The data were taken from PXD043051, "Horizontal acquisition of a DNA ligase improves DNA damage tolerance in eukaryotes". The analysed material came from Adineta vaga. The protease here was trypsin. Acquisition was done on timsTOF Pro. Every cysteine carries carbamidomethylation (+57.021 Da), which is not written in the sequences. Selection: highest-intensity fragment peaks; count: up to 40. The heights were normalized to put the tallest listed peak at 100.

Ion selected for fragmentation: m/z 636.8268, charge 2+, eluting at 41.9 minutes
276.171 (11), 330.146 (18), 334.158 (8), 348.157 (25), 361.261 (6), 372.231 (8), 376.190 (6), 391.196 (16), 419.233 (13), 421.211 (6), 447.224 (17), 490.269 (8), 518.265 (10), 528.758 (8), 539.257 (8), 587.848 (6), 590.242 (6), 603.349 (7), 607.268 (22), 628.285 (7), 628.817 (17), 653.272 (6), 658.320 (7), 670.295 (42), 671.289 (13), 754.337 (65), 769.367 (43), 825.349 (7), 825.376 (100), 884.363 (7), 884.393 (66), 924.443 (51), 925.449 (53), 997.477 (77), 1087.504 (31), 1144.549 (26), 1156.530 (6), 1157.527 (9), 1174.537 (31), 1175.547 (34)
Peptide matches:
1) KFIDVMNSYR (99%)
Molecular formula: C57H89N15O16S; Explained intensity: 33%; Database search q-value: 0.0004; Neutral mass: 1271.639 Da
Ions assigned: 539.26 is y4, 670.30 is y5, 769.37 is y6, 884.39 is y7, 997.48 is y8, 1144.55 is y9, 276.17 is b2, 603.35 is b5, 653.27 is y5-NH3, 372.23 is b3-NH3, 361.26 is a3